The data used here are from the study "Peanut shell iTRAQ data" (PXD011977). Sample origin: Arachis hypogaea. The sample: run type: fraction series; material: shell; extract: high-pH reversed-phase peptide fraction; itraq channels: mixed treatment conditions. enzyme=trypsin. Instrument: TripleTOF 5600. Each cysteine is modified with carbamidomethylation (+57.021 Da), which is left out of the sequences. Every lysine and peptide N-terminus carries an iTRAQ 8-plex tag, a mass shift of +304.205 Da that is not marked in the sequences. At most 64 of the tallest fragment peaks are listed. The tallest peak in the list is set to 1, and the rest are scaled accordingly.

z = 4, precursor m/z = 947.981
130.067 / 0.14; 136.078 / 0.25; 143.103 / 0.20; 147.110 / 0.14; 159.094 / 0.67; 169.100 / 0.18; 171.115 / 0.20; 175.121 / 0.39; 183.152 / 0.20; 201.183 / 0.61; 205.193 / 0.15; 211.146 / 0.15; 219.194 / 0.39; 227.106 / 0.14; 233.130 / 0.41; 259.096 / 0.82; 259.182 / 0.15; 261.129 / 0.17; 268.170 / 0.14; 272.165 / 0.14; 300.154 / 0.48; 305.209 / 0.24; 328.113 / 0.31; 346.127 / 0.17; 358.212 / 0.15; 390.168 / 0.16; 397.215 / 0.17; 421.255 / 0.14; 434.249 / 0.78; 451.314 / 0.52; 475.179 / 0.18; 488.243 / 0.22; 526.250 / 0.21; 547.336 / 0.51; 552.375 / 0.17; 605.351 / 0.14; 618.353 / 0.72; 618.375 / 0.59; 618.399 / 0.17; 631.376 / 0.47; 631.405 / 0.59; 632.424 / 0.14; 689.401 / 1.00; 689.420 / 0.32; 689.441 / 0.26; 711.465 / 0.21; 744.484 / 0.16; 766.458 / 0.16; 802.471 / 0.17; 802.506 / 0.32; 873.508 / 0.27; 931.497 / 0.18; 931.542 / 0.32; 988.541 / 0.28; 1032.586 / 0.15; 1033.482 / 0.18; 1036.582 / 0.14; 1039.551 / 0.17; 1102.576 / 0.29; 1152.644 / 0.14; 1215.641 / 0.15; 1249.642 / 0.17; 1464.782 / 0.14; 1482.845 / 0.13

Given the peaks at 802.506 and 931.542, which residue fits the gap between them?
Taking the difference yields 129.036, in agreement with glutamate (E), residue mass 129.043.

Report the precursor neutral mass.
The value is 3787.895 Da, the product of (m/z − 1.00728) and 4.

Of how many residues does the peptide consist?
It has 27 residues.

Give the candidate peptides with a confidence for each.
ELAALETWNNGKPYEQSFNDELPLFVR
How sure: confident, 99%

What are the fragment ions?
  136.078 imm Y
  159.094 imm W
  175.121 y1
  358.212 int. PLF
  390.168 int. PYE
  421.255 y3
  434.249 b1
  547.336 b2
  618.375 b3
  631.405 y5
  689.420 b4
  744.484 y6
  802.506 b5
  873.508 y7
  931.542 b6
  988.541 y8
  1032.586 b7
  1102.576 y9
  1249.642 y10